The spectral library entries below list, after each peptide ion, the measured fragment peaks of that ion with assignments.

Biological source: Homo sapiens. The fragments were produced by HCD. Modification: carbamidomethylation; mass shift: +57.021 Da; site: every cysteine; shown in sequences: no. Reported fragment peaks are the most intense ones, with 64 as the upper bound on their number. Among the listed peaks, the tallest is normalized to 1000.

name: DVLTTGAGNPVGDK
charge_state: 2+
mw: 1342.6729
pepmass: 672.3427
peak_mz: [143.118, 147.113, 169.133, 175.120, 185.093, 185.164, 187.107, 193.097, 197.128, 199.071, 201.123, 213.159, 215.102, 215.137, 319.160, 328.186, 336.119, 375.226, 384.140, 411.224, 412.219, 429.235, 441.234, 490.743, 499.247, 512.275, 515.283, 556.291, 561.414, 568.273, 586.283, 608.304, 629.331, 642.561, 646.812, 647.062, 665.816, 680.307, 686.347, 687.342, 689.324, 697.313, 700.320, 702.807, 715.324, 734.373, 734.705, 747.346, 753.354, 757.384, 767.349, 775.858, 776.359, 780.697, 814.404, 825.398, 825.893, 915.452, 990.486, 1016.498, 1044.526, 1061.524, 1127.531, 1129.577]
h: [92, 162, 84, 80, 78, 108, 601, 171, 496, 102, 93, 98, 706, 157, 203, 257, 120, 79, 106, 114, 115, 138, 128, 146, 129, 112, 477, 112, 97, 191, 224, 111, 81, 80, 272, 305, 182, 82, 383, 135, 78, 129, 83, 120, 886, 164, 118, 139, 79, 239, 153, 572, 702, 83, 1000, 114, 156, 869, 87, 804, 94, 112, 98, 202]
assignment: [null, "y1", "int(PV-CO)", null, null, "int(VL-CO)", "a2", null, "int(PV)", null, null, "int(VL)", "b2", "int(LT)", "y3", "b3", null, null, null, "b4-H2O", null, "b4", null, null, null, "b5-H2O", "y5", "y12-H2O^2", null, null, null, null, "y6", null, null, null, null, null, "y7", null, null, null, null, null, null, null, null, null, null, "y8", null, null, null, null, "y9", null, null, "y10", null, "y11", null, null, null, "y12"]
Confidence: 0.99